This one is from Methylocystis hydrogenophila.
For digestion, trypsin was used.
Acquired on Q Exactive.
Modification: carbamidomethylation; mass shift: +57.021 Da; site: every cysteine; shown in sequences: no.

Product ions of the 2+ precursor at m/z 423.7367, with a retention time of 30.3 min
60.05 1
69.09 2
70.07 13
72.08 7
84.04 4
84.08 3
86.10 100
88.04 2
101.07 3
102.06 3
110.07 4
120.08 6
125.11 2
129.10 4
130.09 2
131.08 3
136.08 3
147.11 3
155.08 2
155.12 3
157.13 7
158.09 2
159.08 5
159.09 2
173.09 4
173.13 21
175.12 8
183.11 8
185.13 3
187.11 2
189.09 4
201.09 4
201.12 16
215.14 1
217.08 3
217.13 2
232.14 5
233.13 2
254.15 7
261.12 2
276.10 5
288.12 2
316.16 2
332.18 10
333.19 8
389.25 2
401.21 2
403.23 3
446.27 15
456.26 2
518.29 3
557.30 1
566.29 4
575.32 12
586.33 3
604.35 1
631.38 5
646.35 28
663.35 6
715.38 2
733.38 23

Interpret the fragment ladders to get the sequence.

Neutral precursor mass: 845.459 Da, from m/z 423.7367 at charge 2+.

y series, reading in from the C-terminus, initial value water plus a proton (19.018):
y1 175.12: +156.10 = R
y2 232.14: +57.02 = G
y3 333.19: +101.05 = T
y4 446.27: +113.08 = L/I
y5 575.32: +129.05 = E
y6 646.35: +71.03 = A
y7 733.38: +87.03 = S
Step from the last y ion to MH+: 113.09 = L/I

b series, reading in from the N-terminus, initial value a proton (1.007):
b2 201.12: +200.11 = a gap that could be L/I + S, or T + V
b4 401.21: +200.09 = a gap that could be A + E

The peptide comes out as LSAELTGR, calculated mass 845.461 Da. The steps do not tell L from I, so the letters chosen there are not shown by the ladders.

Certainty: almost certain, 99%
Marked peaks: 175.12 -> y1, 232.14 -> y2, 333.19 -> y3, 446.27 -> y4, 575.32 -> y5, 646.35 -> y6, 733.38 -> y7, 201.12 -> b2, 401.21 -> b4, 158.09 -> y1-17, 316.16 -> y3-17, 557.30 -> y5-18, 715.38 -> y7-18, 183.11 -> b2-18, 254.15 -> b3-18, 173.13 -> a2, 131.08 -> int. SA-28, 159.08 -> int. SA, 173.09 -> int. AE-28, 201.09 -> int. AE, 215.14 -> int. LT, 288.12 -> int. SAE, 60.05 -> imm. S, 84.04 -> imm. E-18, 86.10 -> imm. L/I, 102.06 -> imm. E